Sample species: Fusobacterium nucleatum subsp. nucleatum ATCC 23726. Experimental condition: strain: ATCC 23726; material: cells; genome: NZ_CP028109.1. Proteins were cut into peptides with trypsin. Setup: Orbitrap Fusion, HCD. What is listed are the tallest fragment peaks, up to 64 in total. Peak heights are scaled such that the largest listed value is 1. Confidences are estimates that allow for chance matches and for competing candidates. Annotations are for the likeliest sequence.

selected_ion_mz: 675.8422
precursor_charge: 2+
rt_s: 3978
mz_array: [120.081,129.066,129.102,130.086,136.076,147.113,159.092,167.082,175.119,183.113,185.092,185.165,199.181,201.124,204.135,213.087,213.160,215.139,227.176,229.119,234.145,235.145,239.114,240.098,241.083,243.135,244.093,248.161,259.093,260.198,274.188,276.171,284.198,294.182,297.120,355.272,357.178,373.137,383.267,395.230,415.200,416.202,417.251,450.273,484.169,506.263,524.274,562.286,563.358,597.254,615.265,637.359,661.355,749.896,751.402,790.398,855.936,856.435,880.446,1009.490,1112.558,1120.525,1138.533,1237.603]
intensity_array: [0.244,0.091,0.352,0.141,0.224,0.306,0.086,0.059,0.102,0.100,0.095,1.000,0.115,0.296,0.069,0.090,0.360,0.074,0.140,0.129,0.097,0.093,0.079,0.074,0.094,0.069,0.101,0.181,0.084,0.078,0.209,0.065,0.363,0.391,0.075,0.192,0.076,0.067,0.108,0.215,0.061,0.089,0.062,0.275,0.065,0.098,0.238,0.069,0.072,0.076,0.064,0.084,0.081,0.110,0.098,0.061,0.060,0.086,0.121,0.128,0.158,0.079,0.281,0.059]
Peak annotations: 147.113 y_1+, 248.161 y_2+, 395.230 y_3+, 524.274 y_4+, 637.359 y_5+, 751.402 y_6+, 880.446 y_7+, 1009.490 y_8+, 1138.533 y_9+, 1237.603 y_10+, 213.160 b_2+, 129.102 y_1-H2O+, 130.086 y_1-NH3+, 506.263 y_4-H2O+, 1120.525 y_9-H2O+, 185.165 a_2+, 357.178 int ENI, 373.137 int EEN, 120.081 imm. F
Candidates, best first:
1) IVEEENIEFTK: 0.99
Mods: none
Monoisotopic mass: 1349.6715 Da
Precursor error: -1.2 ppm
Matched intensity: 44%
Bonds covered: 10 of 10
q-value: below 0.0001
Taxon: Fusobacterium nucleatum
Residues the ladder does not order: none